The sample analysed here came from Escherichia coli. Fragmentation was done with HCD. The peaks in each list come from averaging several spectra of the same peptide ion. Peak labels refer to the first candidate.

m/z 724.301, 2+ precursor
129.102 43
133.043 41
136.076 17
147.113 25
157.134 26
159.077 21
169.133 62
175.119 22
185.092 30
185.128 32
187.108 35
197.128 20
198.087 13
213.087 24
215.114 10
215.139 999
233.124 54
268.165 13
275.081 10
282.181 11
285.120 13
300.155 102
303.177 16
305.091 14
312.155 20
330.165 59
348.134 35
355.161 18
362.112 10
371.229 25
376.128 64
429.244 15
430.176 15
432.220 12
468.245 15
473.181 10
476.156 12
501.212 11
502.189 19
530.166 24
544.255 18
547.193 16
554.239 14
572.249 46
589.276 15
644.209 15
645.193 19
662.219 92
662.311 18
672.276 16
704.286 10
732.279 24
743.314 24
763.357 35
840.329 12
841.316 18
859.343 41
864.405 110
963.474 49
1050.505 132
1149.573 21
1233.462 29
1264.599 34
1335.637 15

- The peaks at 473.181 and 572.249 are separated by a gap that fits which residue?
  Gap of 99.068 observed, consistent with residue mass 99.068 for valine (V).

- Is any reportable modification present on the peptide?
  Yes. Present: carbamidomethylation on C4 and carbamidomethylation on C7.

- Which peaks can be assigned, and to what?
  y2 at 215.139 | y3 at 330.165 | b2 at 159.077 | b4 at 376.128 | b5 at 473.181 | b6 at 572.249 | b7 at 732.279 | b13 at 1233.462 | y2-H2O at 197.128 | y3-H2O at 312.155 | b3-H2O at 198.087 | b6-H2O at 554.239 | a4 at 348.134 | a6 at 544.255 | a7 at 704.286 | internal DP-CO at 185.092 | internal DP at 213.087 | internal C(cam)GG at 275.081 | internal SGC(cam) at 305.091 | internal C(cam)GGS at 362.112 | imm. C(cam) at 133.043

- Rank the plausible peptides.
  ASGC(cam)PVC(cam)GGSNADPV (confident, 99%)

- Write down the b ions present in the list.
  b2, b4, b5, b6, b7 and b13.